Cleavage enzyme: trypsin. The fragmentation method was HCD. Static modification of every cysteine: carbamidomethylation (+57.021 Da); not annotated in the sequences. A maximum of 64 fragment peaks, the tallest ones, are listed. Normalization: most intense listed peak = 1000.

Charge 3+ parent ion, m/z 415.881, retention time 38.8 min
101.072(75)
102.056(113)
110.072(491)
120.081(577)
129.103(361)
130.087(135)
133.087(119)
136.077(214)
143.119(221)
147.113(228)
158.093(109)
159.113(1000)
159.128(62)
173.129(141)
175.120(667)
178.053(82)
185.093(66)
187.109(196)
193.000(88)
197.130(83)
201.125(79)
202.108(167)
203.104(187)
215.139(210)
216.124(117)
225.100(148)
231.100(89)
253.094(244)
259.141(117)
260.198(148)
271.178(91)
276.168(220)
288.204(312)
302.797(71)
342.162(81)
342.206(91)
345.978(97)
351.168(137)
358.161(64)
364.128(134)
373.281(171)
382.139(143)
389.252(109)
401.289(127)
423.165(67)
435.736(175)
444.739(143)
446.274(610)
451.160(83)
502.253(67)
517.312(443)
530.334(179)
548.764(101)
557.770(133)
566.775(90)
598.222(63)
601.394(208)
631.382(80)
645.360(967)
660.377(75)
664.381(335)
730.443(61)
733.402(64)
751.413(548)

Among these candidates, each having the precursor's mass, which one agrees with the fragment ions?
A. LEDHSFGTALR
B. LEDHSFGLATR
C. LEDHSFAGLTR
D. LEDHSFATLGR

Best fit: C
b and y ions that find a matching peak: 9 for A, 9 for B, 11 for C and 9 for D.

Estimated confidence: 99%
Explained peaks: 175.120 -> y1, 446.274 -> y4, 120.081 -> imm(F), 751.413 -> y7, 110.072 -> imm(H), 517.312 -> y5, 664.381 -> y6, 253.094 -> internal DH, 276.168 -> y2, 215.139 -> a2, 435.736 -> y8-H2O^2, 225.100 -> internal HS, 444.739 -> y8^2, 382.139 -> internal EDH, 364.128 -> internal EDH-H2O, 557.770 -> y10-H2O^2, 259.141 -> y2-NH3, 102.056 -> imm(E), 389.252 -> y3, 158.093 -> y1-NH3, 566.775 -> y10^2, 502.253 -> y9^2, 358.161 -> b3, 733.402 -> y7-H2O